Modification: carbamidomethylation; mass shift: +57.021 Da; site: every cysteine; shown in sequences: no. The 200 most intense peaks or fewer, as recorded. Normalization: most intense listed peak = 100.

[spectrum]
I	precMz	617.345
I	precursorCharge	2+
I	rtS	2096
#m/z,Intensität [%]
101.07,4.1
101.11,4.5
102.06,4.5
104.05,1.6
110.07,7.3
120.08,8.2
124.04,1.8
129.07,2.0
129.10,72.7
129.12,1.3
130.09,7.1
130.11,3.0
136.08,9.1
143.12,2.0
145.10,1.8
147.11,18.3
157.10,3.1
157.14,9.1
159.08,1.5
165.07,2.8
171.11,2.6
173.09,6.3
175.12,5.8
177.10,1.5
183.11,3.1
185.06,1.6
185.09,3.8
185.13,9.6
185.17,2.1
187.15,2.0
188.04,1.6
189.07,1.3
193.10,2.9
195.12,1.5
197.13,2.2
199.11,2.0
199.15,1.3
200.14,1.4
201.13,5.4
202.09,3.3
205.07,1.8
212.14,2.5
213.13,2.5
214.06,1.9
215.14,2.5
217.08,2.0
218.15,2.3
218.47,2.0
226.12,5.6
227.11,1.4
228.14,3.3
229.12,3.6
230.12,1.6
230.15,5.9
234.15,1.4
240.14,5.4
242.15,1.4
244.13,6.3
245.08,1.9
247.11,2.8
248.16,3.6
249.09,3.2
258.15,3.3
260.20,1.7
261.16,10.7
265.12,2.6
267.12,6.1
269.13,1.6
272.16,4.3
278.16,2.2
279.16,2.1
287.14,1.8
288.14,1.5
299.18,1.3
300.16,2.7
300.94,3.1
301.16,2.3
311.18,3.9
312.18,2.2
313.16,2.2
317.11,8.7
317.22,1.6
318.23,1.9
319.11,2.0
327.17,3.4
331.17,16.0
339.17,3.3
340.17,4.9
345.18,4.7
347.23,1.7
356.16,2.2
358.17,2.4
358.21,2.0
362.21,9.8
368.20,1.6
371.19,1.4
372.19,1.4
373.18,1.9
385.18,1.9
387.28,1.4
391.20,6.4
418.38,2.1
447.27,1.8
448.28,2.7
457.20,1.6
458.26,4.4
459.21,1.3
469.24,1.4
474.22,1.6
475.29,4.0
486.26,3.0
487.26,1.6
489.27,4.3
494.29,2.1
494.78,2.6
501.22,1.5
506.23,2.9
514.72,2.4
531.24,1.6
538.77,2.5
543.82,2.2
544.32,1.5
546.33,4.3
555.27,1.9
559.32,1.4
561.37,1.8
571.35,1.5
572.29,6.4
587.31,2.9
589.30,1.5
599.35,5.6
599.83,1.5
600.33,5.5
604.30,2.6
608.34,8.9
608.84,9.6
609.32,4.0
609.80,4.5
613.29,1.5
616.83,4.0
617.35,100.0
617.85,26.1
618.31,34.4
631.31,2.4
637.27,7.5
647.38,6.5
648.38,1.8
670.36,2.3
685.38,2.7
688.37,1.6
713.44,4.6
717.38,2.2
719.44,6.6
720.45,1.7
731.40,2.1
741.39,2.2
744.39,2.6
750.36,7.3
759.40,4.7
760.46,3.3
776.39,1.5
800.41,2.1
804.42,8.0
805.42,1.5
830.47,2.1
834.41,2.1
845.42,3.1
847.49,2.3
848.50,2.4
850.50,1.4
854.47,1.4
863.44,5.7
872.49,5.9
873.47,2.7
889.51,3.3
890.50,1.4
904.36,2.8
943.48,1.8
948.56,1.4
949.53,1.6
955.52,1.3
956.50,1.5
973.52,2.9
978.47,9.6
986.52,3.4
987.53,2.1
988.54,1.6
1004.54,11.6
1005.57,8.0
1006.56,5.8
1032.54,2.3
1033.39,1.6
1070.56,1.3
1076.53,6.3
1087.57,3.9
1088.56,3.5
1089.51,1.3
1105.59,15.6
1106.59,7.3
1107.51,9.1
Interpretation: KTDELTALTNK 0.99
Mods: none
Matched intensity: 44%
Bond coverage: 10 of 10
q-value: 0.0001
Taxon: Carnobacterium divergens
Precursor neutral mass: 1232.675 Da
Fragment matches: 101.11 a1, 102.06 imm(E), 129.10 y1-H2O, 130.09 y1-NH3, 130.11 y1-H2O M+1, 147.11 y1, 212.14 b2-H2O, 213.13 b2-NH3, 230.15 b2, 244.13 y2-NH3, 261.16 y2, 327.17 b3-H2O, 345.18 b3, 358.17 internal DEL, 362.21 y3, 371.19 b7-H2O++, 457.20 b4-NH3, 458.26 y4-NH3, 474.22 b4, 475.29 y4, 546.33 y5, 587.31 b5, 608.34 precursor-H2O++, 608.84 precursor-NH3++, 617.35 precursor++, 617.85 precursor++ M+1, 647.38 y6, 648.38 y6 M+1, 670.36 b6-H2O, 688.37 b6, 741.39 b7-H2O, 759.40 b7, 760.46 y7, 854.47 b8-H2O, 872.49 b8, 889.51 y8, 955.52 b9-H2O, 956.50 b9-NH3, 973.52 b9, 986.52 y9-H2O, 1004.54 y9, 1070.56 b10-NH3, 1087.57 b10, 1105.59 y10, 1106.59 y10 M+1
Likely also present: KEDLLMDSER, charge 2, m/z 618.31; its peaks: 175.12 y1, 258.15 b2, 373.18 b3, 391.20 y3, 486.26 b4, 506.23 y4, 599.35 b5, 637.27 y5, 750.36 y6, 863.44 y7, 978.47 y8, 1107.51 y9

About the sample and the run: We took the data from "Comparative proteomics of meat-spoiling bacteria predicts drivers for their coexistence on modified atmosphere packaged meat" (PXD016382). Sample details: material: bacterial cells; medium: meat simulation medium; time: exponential growth phase. Enzyme: trypsin. For these measurements the instrument was Q Exactive HF-X and fragmentation was done by HCD.